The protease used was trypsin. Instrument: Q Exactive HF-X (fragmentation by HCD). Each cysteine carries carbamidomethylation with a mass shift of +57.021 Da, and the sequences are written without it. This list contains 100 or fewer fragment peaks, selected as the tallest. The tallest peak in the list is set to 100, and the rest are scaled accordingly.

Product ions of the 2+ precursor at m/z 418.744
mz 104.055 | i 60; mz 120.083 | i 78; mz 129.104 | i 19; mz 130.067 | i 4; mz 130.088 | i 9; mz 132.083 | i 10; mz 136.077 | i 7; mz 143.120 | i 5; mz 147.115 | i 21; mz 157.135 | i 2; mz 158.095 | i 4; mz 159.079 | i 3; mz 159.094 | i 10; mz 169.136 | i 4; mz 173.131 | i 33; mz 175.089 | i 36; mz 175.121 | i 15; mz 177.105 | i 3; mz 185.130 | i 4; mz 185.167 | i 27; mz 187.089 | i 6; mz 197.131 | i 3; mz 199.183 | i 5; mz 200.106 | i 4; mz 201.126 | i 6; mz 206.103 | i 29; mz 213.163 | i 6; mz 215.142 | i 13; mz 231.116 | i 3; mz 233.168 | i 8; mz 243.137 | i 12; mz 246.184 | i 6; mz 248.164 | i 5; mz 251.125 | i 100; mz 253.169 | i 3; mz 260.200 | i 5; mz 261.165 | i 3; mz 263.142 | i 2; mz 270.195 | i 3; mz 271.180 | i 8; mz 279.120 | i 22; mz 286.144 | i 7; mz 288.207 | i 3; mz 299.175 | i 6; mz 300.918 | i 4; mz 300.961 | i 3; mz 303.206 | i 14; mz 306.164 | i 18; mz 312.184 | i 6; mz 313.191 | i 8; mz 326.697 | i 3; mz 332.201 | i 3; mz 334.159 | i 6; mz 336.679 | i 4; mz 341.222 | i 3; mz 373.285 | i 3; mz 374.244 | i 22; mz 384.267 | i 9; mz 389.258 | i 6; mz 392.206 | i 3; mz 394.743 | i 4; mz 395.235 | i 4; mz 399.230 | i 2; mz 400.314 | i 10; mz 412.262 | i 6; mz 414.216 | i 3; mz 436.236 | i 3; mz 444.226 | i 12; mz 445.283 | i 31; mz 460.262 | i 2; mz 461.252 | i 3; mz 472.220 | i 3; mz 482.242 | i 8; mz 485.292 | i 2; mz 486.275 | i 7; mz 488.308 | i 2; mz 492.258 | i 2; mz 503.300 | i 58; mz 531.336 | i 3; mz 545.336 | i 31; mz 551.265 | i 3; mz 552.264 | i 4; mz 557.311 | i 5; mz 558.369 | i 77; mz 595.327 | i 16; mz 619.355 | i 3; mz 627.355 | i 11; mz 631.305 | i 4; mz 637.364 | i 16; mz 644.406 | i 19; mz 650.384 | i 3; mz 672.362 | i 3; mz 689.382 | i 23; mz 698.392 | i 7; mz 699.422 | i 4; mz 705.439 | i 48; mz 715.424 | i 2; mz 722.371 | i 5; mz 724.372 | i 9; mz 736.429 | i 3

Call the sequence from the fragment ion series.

Precursor record: m/z 418.744 | charge 2+ | neutral mass 835.473 Da.

y fragments, read from the C-terminus, starting with one water and one proton (19.018):
y1 147.115: +128.097 = K
y2 246.184: +99.069 = V
y3 303.206: +57.022 = G
y4 374.244: +71.038 = A
y5 445.283: +71.039 = A
y6 558.369: +113.086 = L/I
y7 705.439: +147.070 = F
Step from the last y ion to MH+: 131.04 = M

Beginning at a proton (1.007), read the b ions from the N-terminus:
b2 279.120: +278.113 = tentatively F + M, order unknown
b3 392.206: +113.086 = L/I

Match: MFLAAGVK, calculated mass 835.463 Da. These steps cannot tell L from I.

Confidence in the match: near certain
Fragment matches:
immonium M: 104.055
immonium F: 120.083
y_1-H2O: 129.104
y_1-NH3: 130.088
y_1: 147.115
LA-CO internal: 157.135
LA internal: 185.130
AAG internal: 200.106
FL-CO internal: 233.168
y_2: 246.184
a_2: 251.125
FL internal: 261.165
b_2: 279.120
AAGV internal: 299.175
y_3: 303.206
LAAG internal: 313.191
FLA internal: 332.201
y_4: 374.244
b_3: 392.206
y_5: 445.283
y_6: 558.369
b_7-H2O: 672.362
y_7: 705.439